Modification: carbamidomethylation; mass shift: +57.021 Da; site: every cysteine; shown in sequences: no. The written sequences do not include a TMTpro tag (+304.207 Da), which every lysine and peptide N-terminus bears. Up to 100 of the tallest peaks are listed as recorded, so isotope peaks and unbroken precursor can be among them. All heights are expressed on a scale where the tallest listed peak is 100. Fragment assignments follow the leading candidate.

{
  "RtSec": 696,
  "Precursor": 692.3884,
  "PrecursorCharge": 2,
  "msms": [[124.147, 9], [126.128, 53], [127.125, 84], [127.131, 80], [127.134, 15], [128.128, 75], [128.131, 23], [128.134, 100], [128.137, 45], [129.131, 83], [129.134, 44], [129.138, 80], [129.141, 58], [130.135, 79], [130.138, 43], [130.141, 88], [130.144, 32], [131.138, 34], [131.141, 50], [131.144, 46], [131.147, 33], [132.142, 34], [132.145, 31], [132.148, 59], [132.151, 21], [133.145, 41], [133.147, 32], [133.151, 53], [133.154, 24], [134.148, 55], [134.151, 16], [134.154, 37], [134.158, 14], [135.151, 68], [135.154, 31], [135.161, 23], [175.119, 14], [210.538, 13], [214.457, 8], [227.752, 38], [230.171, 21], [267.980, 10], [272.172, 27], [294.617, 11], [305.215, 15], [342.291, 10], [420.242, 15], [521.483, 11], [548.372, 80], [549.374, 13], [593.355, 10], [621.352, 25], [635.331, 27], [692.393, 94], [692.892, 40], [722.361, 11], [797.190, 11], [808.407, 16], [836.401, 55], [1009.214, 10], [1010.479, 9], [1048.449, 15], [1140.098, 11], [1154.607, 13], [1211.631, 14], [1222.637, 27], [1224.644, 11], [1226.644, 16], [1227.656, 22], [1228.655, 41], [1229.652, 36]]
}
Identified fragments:
m/z 548.372: y2 +PK
m/z 420.242: b1 +D
m/z 635.331: b3 +SQ
m/z 722.361: b4 +S
m/z 836.401: b5 +N
m/z 808.407: a5
m/z 692.393: p++
m/z 305.215: cleaved tag
m/z 126.128: reporter ion
m/z 127.125: reporter ion
m/z 127.131: reporter ion
m/z 127.134: reporter ion
m/z 128.128: reporter ion
m/z 128.131: reporter ion
m/z 128.134: reporter ion
m/z 128.137: reporter ion
m/z 129.131: reporter ion
m/z 129.134: reporter ion
m/z 129.138: reporter ion
m/z 129.141: reporter ion
m/z 130.135: reporter ion
m/z 130.138: reporter ion
m/z 130.141: reporter ion
m/z 130.144: reporter ion
m/z 131.138: reporter ion
m/z 131.141: reporter ion
m/z 131.144: reporter ion
m/z 131.147: reporter ion
m/z 132.142: reporter ion
m/z 132.145: reporter ion
m/z 132.148: reporter ion
m/z 132.151: reporter ion
m/z 133.145: reporter ion
m/z 133.147: reporter ion
m/z 133.151: reporter ion
m/z 133.154: reporter ion
m/z 134.148: reporter ion
m/z 134.151: reporter ion
m/z 134.154: reporter ion
m/z 134.158: reporter ion
m/z 135.151: reporter ion
m/z 135.154: reporter ion
m/z 135.161: reporter ion
m/z 549.374: y2 isotope
m/z 692.892: p++ isotope
Hits:
#1 DSQSNPK	90%
Mods: only the fixed ones | Precursor mass error: -2.1 ppm | Matched intensity: 82% | Backbone bonds with an ion: 4 of 6 | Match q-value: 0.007

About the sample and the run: Biological source: Homo sapiens. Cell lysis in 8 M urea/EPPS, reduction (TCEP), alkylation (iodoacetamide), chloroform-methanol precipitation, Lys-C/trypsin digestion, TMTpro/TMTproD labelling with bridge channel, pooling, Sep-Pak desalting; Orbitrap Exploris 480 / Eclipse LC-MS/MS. The sample: material: cells. Enzyme: trypsin. Fragmented using HCD.